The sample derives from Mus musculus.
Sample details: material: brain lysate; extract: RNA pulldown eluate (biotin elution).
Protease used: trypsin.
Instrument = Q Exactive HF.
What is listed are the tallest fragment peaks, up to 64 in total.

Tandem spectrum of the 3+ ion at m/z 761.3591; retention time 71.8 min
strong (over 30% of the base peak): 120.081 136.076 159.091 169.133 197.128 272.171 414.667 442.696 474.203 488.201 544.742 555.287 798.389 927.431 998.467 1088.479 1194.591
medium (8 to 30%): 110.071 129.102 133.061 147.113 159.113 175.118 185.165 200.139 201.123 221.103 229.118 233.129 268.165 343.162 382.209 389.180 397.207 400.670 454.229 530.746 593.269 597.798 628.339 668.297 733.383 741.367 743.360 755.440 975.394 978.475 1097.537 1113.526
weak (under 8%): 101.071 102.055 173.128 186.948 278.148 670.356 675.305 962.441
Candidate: M[+15.9949]HFVHC[+57.0215]FLPVAEGWPGEPR
ID confidence: very strong, 99%
Modifications: oxidation on M1 and carbamidomethylation on C6; Calculated monoisotopic mass: 2281.0561 Da; Precursor mass error: -0.3 ppm; Bonds covered: 12 of 18; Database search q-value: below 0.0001; Precursor neutral mass: 2281.055 Da; Order not shown by the fragments: M1-H5, P15-E17
Interpreted peaks: y5 = 555.287 | b7++ = 488.201 | y11 = 1194.591 | y7 = 798.389 | y9 = 998.467 | y2 = 272.171 | b8++ = 544.742 | b8 = 1088.479 | b6++ = 414.667 | y8 = 927.431 | internal PV-CO = 169.133 | imm. F = 120.081 | imm. W = 159.091 | internal PV = 197.128 | b9++ = 593.269 | y6 = 741.367 | y11++ = 597.798 | b7 = 975.394 | imm. H = 110.071 | internal PVAE = 397.207 | y10 = 1097.537 | internal PVA = 268.165 | internal PVAEG = 454.229 | b5 = 668.297 | y1 = 175.118 | b2-CH4SO = 221.103 | imm. E = 102.055 | y5++ = 278.148